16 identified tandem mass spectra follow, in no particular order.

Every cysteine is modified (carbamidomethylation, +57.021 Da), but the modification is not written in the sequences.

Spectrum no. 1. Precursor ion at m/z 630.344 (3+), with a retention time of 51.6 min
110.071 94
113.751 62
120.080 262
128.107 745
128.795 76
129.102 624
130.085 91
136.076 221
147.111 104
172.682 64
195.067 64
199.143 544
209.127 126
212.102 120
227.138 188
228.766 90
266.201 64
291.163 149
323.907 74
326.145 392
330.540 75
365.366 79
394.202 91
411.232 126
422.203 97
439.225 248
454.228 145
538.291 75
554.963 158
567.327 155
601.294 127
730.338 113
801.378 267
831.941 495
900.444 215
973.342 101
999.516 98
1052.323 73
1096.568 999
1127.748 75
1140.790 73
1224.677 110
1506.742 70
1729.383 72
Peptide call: (+42.01)-LAPNNLKPVVAEFYGSK (very high, 99%)
Calculated monoisotopic mass: 1888.0094 Da
Organism: Homo sapiens
Fragment matches: 120.080 is F immonium; 128.107 is a1; 129.102 is y1-H2O; 130.085 is y1-NH3; 136.076 is Y immonium; 147.111 is y1; 199.143 is a2; 209.127 is b2-H2O; 212.102 is internal PN; 227.138 is b2; 291.163 is y3; 326.145 is internal PNN; 454.228 is y4; 554.963 is y15+++; 567.327 is internal PNNLK; 601.294 is y5; 730.338 is y6; 801.378 is y7; 831.941 is y15++; 900.444 is y8; 999.516 is y9; 1096.568 is y10; 1224.677 is y11

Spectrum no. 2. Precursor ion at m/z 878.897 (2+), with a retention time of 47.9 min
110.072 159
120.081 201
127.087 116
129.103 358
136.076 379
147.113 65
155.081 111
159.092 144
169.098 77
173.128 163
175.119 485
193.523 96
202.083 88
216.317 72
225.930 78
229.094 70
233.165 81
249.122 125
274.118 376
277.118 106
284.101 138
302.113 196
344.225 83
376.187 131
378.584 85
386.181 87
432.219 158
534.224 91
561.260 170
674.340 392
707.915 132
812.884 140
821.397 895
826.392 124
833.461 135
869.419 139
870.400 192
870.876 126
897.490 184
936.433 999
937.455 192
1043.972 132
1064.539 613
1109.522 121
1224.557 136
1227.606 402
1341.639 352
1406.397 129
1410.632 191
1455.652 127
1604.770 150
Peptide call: DWNNYKDFLEQER (very high, 99%)
Calculated monoisotopic mass: 1755.7853 Da
Organism: Homo sapiens
Fragment matches: 120.081 is F immonium; 136.076 is Y immonium; 159.092 is W immonium; 175.119 is y1; 229.094 is internal NN; 274.118 is a2; 284.101 is b2-H2O; 302.113 is b2; 376.187 is internal DFL; 432.219 is y3; 561.260 is y4; 674.340 is y5; 812.884 is y12-NH3++; 821.397 is y12++; 870.400 is p-NH3++; 936.433 is y7; 1064.539 is y8; 1227.606 is y9; 1341.639 is y10

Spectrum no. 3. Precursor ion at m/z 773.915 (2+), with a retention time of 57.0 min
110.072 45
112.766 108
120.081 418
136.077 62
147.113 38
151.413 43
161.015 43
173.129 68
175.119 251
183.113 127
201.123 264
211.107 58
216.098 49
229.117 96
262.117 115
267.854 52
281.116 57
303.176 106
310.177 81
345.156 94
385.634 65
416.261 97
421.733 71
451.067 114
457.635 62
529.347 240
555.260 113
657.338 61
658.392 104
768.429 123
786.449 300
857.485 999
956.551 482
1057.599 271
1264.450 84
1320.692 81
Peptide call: EVFNTVAQELLQR (very high, 99%)
Calculated monoisotopic mass: 1545.8151 Da
Organism: Homo sapiens
Fragment matches: 120.081 is F immonium; 175.119 is y1; 201.123 is a2; 211.107 is b2-H2O; 216.098 is internal NT; 229.117 is b2; 262.117 is internal FN; 303.176 is y2; 416.261 is y3; 529.347 is y4; 658.392 is y5; 768.429 is y6-H2O; 786.449 is y6; 857.485 is y7; 956.551 is y8; 1057.599 is y9

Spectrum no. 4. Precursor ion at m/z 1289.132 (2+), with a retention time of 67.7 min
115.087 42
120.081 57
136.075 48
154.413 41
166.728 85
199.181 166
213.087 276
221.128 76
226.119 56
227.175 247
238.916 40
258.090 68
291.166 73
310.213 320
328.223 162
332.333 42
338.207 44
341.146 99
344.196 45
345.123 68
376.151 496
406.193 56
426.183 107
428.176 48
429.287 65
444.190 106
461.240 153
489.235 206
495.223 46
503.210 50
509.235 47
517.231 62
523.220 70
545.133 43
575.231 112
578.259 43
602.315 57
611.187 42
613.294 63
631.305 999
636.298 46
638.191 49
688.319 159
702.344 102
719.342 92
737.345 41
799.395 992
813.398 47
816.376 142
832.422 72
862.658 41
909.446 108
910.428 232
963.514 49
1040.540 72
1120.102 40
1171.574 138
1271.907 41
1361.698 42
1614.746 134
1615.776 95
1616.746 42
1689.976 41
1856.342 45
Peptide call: LLTFPDYLPCSVMLQPAPQDSGK (high, 90%)
Calculated monoisotopic mass: 2576.2655 Da
Organism: Homo sapiens
Fragment matches: 120.081 is F immonium; 136.075 is Y immonium; 199.181 is a2; 213.087 is internal PD; 226.119 is internal QP; 227.175 is b2; 258.090 is internal PC; 291.166 is y3; 310.213 is b3-H2O; 328.223 is b3; 341.146 is internal PQD; 345.123 is internal PCS; 376.151 is internal PDY; 406.193 is y4; 428.176 is internal PQDS; 444.190 is internal PCSV; 489.235 is internal PDYL; 509.235 is internal PAPQD; 517.231 is y5-NH3; 523.220 is internal FPDY; 575.231 is internal PCSVM; 613.294 is y6-H2O; 631.305 is y6; 688.319 is internal PCSVML; 702.344 is y7; 799.395 is y8; 832.422 is b7-H2O; 909.446 is y9-H2O; 910.428 is y9-NH3; 963.514 is b8; 1040.540 is y10; 1171.574 is y11; 1614.746 is y15

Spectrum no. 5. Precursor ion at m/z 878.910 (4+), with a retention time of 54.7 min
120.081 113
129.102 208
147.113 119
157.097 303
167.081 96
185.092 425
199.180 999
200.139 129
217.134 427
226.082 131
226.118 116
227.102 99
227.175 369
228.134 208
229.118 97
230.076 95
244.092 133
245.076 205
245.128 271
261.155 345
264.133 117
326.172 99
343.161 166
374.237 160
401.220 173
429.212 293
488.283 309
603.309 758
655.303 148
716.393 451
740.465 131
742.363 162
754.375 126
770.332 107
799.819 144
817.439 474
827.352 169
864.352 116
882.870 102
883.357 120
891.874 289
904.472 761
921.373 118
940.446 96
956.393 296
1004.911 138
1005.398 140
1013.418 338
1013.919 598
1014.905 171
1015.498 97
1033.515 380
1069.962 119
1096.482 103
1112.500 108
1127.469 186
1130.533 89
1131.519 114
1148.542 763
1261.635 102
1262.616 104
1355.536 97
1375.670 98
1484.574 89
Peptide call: LIPSPFPEVWHTMDDNEENLDESTIDNLNK (high, 90%)
Calculated monoisotopic mass: 3511.6089 Da
Organism: Homo sapiens
Fragment matches: 120.081 is F immonium; 129.102 is y1-H2O; 147.113 is y1; 157.097 is internal PS-CO; 167.081 is internal PS-H2O; 185.092 is internal PS; 199.180 is a2; 200.139 is internal NL-CO; 217.134 is internal PF-CO; 226.082 is internal NE-H2O; 227.102 is internal PE; 227.175 is b2; 228.134 is internal NL; 229.118 is internal EV; 230.076 is internal DN; 244.092 is internal NE; 245.076 is internal DE; 245.128 is internal PF; 261.155 is y2; 326.172 is internal PEV; 343.161 is internal NLD; 374.237 is y3; 429.212 is internal PSPF; 488.283 is y4; 603.309 is y5; 655.303 is internal PSPFPE; 716.393 is y6; 817.439 is y7; 904.472 is y8; 940.446 is b16++; 1015.498 is y9-H2O; 1033.515 is y9; 1130.533 is y10-H2O; 1131.519 is y10-NH3; 1148.542 is y10; 1261.635 is y11; 1375.670 is y12

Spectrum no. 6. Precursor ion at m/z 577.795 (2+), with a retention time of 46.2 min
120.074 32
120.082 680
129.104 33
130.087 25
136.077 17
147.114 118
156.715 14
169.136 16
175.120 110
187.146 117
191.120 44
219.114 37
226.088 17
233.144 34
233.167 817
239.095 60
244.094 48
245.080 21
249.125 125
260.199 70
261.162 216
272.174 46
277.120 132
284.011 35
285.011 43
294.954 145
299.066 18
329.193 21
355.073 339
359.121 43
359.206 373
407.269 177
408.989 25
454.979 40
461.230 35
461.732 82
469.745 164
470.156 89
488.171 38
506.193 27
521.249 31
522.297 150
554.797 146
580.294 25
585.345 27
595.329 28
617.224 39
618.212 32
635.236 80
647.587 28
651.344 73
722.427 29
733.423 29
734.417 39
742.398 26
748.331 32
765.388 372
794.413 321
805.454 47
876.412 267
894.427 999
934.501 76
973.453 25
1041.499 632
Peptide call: IFENEDFLK (very high, 99%)
Calculated monoisotopic mass: 1153.5655 Da
Organism: Homo sapiens
Fragment matches: 120.082 is F immonium; 129.104 is y1-H2O; 130.087 is y1-NH3; 147.114 is y1; 233.167 is a2; 244.094 is internal EN; 245.080 is internal ED; 249.125 is internal FE-CO; 260.199 is y2; 261.162 is b2; 277.120 is internal FE; 359.121 is internal NED; 407.269 is y3; 506.193 is internal NEDF; 521.249 is y8++; 522.297 is y4; 651.344 is y5; 765.388 is y6; 876.412 is y7-H2O; 894.427 is y7; 1041.499 is y8

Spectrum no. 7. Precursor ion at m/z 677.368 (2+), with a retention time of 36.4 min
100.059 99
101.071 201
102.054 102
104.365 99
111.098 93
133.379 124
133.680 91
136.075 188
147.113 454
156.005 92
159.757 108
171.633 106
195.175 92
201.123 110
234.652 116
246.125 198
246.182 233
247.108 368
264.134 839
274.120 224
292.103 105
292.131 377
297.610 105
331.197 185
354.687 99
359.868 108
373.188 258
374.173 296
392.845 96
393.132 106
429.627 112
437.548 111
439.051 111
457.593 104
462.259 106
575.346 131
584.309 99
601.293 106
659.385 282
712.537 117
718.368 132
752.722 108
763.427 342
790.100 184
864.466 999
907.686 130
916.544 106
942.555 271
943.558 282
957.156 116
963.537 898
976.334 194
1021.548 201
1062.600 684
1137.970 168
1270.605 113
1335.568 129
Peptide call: QYVVTSTISEVK (very high, 99%)
Calculated monoisotopic mass: 1352.7187 Da
Organism: Homo sapiens
Fragment matches: 101.071 is a1; 102.054 is E immonium; 136.075 is Y immonium; 147.113 is y1; 201.123 is internal VT; 246.182 is y2; 264.134 is a2; 274.120 is b2-H2O; 292.131 is b2; 373.188 is b3-H2O; 374.173 is b3-NH3; 462.259 is y4; 575.346 is y5; 763.427 is y7; 864.466 is y8; 963.537 is y9; 1062.600 is y10

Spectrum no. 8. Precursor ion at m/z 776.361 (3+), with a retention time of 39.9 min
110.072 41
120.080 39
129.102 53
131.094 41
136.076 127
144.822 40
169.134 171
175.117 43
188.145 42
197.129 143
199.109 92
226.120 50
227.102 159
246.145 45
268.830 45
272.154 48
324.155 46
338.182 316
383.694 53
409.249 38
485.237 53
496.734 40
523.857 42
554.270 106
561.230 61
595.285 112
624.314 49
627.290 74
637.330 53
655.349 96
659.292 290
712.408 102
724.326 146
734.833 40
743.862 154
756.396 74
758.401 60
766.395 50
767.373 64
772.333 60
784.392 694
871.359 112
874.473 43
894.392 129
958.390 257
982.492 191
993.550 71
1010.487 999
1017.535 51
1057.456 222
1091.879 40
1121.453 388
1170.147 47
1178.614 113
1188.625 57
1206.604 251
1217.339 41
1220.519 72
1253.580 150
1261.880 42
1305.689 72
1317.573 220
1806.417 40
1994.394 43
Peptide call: RGPVSGTEPEPVYSM(+15.99)EAADYR (very high, 99%)
Calculated monoisotopic mass: 2326.0536 Da
Organism: Homo sapiens
Fragment matches: 136.076 is Y immonium; 169.134 is internal PV-CO; 175.117 is y1; 197.129 is internal PV; 199.109 is internal EP-CO; 227.102 is internal EP; 324.155 is internal PEP; 338.182 is y2; 383.694 is b8-H2O++; 496.734 is b10-H2O++; 554.270 is b11++; 561.230 is y9++; 595.285 is y5; 627.290 is y11-CH4SO++; 637.330 is b7-H2O; 655.349 is b7; 659.292 is y11++; 724.326 is y6; 756.396 is a8; 767.373 is b8-NH3; 772.333 is y13++; 784.392 is b8; 871.359 is y7; 894.392 is y8-CH4SO; 958.390 is y8; 982.492 is a10; 1010.487 is b10; 1057.456 is y19++; 1121.453 is y9; 1178.614 is a12; 1206.604 is b12; 1220.519 is y10; 1253.580 is y11-CH4SO; 1317.573 is y11

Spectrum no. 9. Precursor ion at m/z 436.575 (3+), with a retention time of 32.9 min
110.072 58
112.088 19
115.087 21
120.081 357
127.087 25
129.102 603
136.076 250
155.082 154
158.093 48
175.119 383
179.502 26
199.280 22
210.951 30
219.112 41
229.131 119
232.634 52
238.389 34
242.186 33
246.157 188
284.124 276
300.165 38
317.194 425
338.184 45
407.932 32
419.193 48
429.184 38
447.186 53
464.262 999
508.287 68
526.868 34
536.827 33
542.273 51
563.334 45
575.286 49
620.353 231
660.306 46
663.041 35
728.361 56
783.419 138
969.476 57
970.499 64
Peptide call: LKPGEYGVFAAR (high, 95%)
Calculated monoisotopic mass: 1306.7034 Da
Organism: Homo sapiens
Fragment matches: 112.088 is R-NH3 immonium; 120.081 is F immonium; 127.087 is internal PG-CO; 136.076 is Y immonium; 155.082 is internal PG; 158.093 is y1-NH3; 175.119 is y1; 219.112 is internal FA; 229.131 is y2-NH3; 232.634 is y4++; 242.186 is b2; 246.157 is y2; 284.124 is internal PGE; 300.165 is y3-NH3; 317.194 is y3; 447.186 is internal PGEY; 464.262 is y4; 563.334 is y5; 620.353 is y6; 728.361 is b7-NH3; 783.419 is y7; 969.476 is y9

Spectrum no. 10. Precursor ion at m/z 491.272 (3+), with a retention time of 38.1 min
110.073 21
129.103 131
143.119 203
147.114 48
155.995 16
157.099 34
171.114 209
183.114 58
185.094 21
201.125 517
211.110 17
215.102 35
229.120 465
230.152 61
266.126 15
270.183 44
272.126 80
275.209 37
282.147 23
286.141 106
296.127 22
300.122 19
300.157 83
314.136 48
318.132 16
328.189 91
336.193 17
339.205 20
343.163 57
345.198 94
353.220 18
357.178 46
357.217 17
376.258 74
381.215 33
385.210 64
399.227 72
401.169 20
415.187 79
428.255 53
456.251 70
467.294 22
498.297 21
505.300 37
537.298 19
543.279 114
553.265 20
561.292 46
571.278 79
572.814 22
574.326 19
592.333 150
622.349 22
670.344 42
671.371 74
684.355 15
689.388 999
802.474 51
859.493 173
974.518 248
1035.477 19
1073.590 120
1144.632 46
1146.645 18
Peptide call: VEVAVDGLPSETKK (very high, 99%)
Calculated monoisotopic mass: 1470.7930 Da
Organism: Homo sapiens
Fragment matches: 129.103 is y1-H2O; 143.119 is internal VA-CO; 147.114 is y1; 157.099 is internal PS-CO; 171.114 is internal VA; 185.094 is internal PS; 201.125 is a2; 211.110 is b2-H2O; 215.102 is internal VD; 229.120 is b2; 230.152 is internal TK; 270.183 is internal VAV; 272.126 is internal VDG; 275.209 is y2; 282.147 is internal EVA-H2O; 286.141 is internal AVD; 296.127 is internal PSE-H2O; 300.122 is internal SET-H2O; 300.157 is internal EVA; 314.136 is internal PSE; 318.132 is internal SET; 328.189 is b3; 336.193 is y6-H2O++; 343.163 is internal AVDG; 345.198 is y6++; 376.258 is y3; 381.215 is b4-H2O; 385.210 is internal VAVD; 399.227 is b4; 415.187 is internal PSET; 498.297 is b5; 505.300 is y4; 537.298 is y10++; 543.279 is internal PSETK; 572.814 is y11++; 574.326 is y5-H2O; 592.333 is y5; 622.349 is y12++; 670.344 is b7; 671.371 is y6-H2O; 689.388 is y6; 802.474 is y7; 859.493 is y8; 974.518 is y9; 1073.590 is y10; 1144.632 is y11

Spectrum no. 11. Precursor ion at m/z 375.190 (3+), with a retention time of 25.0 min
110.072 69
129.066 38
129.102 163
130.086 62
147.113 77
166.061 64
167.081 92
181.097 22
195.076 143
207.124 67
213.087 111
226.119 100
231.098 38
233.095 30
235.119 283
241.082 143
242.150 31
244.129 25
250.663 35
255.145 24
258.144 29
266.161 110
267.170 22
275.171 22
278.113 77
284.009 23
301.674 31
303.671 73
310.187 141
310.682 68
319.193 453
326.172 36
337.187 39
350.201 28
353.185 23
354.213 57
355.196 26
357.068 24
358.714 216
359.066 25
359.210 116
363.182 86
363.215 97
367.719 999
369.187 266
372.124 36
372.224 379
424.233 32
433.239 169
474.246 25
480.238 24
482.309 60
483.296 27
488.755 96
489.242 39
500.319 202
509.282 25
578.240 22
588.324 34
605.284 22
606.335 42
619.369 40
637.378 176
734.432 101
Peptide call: EEMPHKPQK (very high, 99%)
Calculated monoisotopic mass: 1122.5492 Da
Organism: Homo sapiens
Fragment matches: 110.072 is H immonium; 129.102 is y1-H2O; 130.086 is y1-NH3; 147.113 is y1; 207.124 is internal PH-CO; 226.119 is internal PQ; 231.098 is a2; 235.119 is internal PH; 241.082 is b2-H2O; 242.150 is y4-NH3++; 250.663 is y4++; 258.144 is y2-NH3; 266.161 is internal HK; 275.171 is y2; 310.682 is y5-NH3++; 319.193 is y5++; 354.213 is y3-H2O; 355.196 is y3-NH3; 359.210 is y6-NH3++; 363.215 is internal PHK; 367.719 is y6++; 369.187 is p-H2O+++; 372.124 is b3-H2O; 372.224 is y3; 433.239 is y7++; 482.309 is y4-H2O; 483.296 is y4-NH3; 488.755 is y8-H2O++; 489.242 is y8-NH3++; 500.319 is y4; 588.324 is internal PHKPQ; 637.378 is y5; 734.432 is y6

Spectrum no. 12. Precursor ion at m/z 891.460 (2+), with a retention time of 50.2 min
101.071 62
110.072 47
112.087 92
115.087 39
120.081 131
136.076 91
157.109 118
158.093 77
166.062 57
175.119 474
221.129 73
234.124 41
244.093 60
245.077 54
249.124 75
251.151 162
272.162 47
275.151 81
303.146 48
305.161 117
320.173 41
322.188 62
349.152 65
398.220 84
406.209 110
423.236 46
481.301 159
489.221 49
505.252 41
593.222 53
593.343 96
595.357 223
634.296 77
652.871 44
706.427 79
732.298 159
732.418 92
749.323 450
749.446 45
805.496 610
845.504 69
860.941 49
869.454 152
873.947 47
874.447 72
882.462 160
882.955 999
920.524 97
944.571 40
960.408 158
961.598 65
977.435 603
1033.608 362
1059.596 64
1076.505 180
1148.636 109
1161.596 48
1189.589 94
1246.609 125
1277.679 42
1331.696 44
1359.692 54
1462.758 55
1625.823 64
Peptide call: RYGQEDIDVIGLTFR (very high, 99%)
Calculated monoisotopic mass: 1780.9108 Da
Organism: Homo sapiens
Fragment matches: 101.071 is Q immonium; 112.087 is R-NH3 immonium; 120.081 is F immonium; 136.076 is Y immonium; 157.109 is y1-H2O; 158.093 is y1-NH3; 175.119 is y1; 221.129 is internal TF-CO; 245.077 is internal ED; 249.124 is internal TF; 272.162 is internal GLT; 303.146 is b2-NH3; 305.161 is y2-NH3; 320.173 is b2; 322.188 is y2; 349.152 is internal YGQ; 406.209 is y3-NH3; 423.236 is y3; 489.221 is b8++; 505.252 is b4; 593.343 is y5; 634.296 is b5; 706.427 is y6; 732.298 is b6-NH3; 749.323 is b6; 805.496 is y7; 882.462 is p-H2O++; 882.955 is p-NH3++; 920.524 is y8; 960.408 is b8-NH3; 977.435 is b8; 1033.608 is y9; 1076.505 is b9; 1148.636 is y10; 1161.596 is a10; 1189.589 is b10; 1246.609 is b11; 1277.679 is y11; 1331.696 is a12; 1359.692 is b12; 1462.758 is y13; 1625.823 is y14

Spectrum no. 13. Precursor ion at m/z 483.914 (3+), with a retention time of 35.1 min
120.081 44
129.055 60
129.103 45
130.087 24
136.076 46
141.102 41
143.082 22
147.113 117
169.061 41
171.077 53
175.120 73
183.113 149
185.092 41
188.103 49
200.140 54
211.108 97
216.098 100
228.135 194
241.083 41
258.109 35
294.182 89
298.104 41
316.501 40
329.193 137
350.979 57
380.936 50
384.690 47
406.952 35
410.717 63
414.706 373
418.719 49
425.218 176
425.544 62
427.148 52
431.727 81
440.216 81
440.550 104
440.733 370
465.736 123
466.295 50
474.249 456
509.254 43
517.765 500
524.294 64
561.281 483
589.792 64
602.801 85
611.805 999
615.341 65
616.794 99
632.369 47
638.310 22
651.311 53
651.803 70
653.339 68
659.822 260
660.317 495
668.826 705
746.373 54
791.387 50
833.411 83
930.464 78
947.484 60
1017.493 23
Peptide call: INTSSPSMFRPGR (very high, 99%)
Calculated monoisotopic mass: 1448.7194 Da
Organism: Homo sapiens
Fragment matches: 120.081 is F immonium; 175.120 is y1; 185.092 is internal SP; 188.103 is internal NT-CO; 200.140 is a2; 211.108 is b2-NH3; 216.098 is internal NT; 228.135 is b2; 329.193 is y3; 465.736 is y8-NH3++; 474.249 is y8++; 509.254 is y9-NH3++; 517.765 is y9++; 561.281 is b10++; 602.801 is y11-H2O++; 611.805 is y11++; 615.341 is y5-NH3; 632.369 is y5; 638.310 is b12++; 659.822 is y12-H2O++; 660.317 is y12-NH3++; 668.826 is y12++; 746.373 is y6-NH3; 833.411 is y7-NH3; 930.464 is y8-NH3; 947.484 is y8; 1017.493 is y9-NH3

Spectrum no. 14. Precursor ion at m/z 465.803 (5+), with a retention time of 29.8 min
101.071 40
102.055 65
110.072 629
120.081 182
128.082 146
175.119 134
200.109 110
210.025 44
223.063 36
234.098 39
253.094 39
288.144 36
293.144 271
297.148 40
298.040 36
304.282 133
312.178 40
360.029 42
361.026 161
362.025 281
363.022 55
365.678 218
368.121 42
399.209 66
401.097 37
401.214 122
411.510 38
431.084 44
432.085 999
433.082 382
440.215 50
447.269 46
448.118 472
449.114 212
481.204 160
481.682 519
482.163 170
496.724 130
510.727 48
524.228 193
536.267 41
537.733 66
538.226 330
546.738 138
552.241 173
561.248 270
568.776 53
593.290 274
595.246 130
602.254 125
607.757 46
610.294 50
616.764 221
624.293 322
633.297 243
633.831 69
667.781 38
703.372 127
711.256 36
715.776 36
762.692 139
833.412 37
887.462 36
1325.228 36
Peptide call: GGHDDLHDDLQEDFHGHSHR with an M+1 precursor (high, 90%)
Calculated monoisotopic mass: 2322.9751 Da
Organism: Homo sapiens
Fragment matches: 101.071 is Q immonium; 102.055 is E immonium; 110.072 is H immonium; 120.081 is F immonium; 175.119 is y1; 200.109 is y3++; 234.098 is b3-H2O; 253.094 is internal HD; 288.144 is y5-H2O++; 293.144 is y7+++; 297.148 is y5++; 312.178 is y2; 365.678 is y6++; 368.121 is internal HDD; 399.209 is y3; 481.204 is internal HDDL; 481.682 is b9++; 482.163 is b5; 496.724 is y8++; 536.267 is y4; 538.226 is b10++; 552.241 is y9-H2O++; 561.248 is y9++; 593.290 is y5; 595.246 is b6; 602.254 is b11++; 616.764 is y10-NH3++; 715.776 is b13-NH3++

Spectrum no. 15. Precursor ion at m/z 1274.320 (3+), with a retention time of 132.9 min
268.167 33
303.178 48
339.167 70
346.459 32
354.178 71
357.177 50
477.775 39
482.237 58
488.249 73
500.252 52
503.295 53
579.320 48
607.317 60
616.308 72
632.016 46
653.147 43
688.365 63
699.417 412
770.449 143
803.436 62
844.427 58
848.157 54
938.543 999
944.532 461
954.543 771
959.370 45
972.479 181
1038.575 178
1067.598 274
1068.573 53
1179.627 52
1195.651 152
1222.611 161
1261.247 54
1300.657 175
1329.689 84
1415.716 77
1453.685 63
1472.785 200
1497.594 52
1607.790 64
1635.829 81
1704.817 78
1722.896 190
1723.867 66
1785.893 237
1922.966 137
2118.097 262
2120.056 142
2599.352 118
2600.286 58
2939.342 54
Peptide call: HIPTSAPVYQQPQQQPVAQSYGGYKEPAAPVSIQR (high, 90%)
Calculated monoisotopic mass: 3819.9333 Da
Organism: Homo sapiens
Fragment matches: 268.167 is internal APV; 303.178 is y2; 354.178 is internal QQP; 357.177 is internal PTSA; 482.237 is internal QQPQ; 488.249 is internal PVYQ; 503.295 is y4; 607.317 is b6; 616.308 is internal PVYQQ; 699.417 is y6; 770.449 is y7; 803.436 is b8; 938.543 is y9; 1067.598 is y10; 1222.611 is b11; 1472.785 is y14; 1607.790 is y29++; 1635.829 is y15; 1722.896 is y16; 1785.893 is y33++; 2118.097 is y20; 2599.352 is y24

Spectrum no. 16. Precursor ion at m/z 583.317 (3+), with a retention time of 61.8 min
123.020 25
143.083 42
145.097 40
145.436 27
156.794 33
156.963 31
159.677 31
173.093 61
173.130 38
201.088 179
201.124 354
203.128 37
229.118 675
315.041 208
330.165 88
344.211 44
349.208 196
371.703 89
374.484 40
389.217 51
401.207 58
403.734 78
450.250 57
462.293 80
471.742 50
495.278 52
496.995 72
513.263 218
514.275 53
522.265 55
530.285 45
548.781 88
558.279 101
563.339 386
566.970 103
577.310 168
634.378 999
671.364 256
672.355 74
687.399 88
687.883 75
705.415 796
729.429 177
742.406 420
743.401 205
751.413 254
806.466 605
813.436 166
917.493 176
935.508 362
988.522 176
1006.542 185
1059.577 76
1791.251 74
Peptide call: VELDTLAAETAATLTTK (very high, 99%)
Calculated monoisotopic mass: 1746.9251 Da
Organism: Homo sapiens
Fragment matches: 143.083 is internal AA; 145.097 is internal TA-CO; 173.093 is internal TA; 201.088 is internal AE; 201.124 is a2; 229.118 is b2; 330.165 is internal LDT; 344.211 is y7-H2O++; 349.208 is y3; 401.207 is internal DTLA; 403.734 is y8++; 462.293 is y4; 530.285 is y11-H2O++; 558.279 is b5; 563.339 is y5; 577.310 is p-H2O+++; 634.378 is y6; 671.364 is b6; 687.399 is y7-H2O; 705.415 is y7; 742.406 is b7; 751.413 is y15-H2O++; 806.466 is y8; 813.436 is b8; 917.493 is y9-H2O; 935.508 is y9; 988.522 is y10-H2O; 1006.542 is y10; 1059.577 is y11-H2O

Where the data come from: Origin (species): Homo sapiens. These are HCD spectra.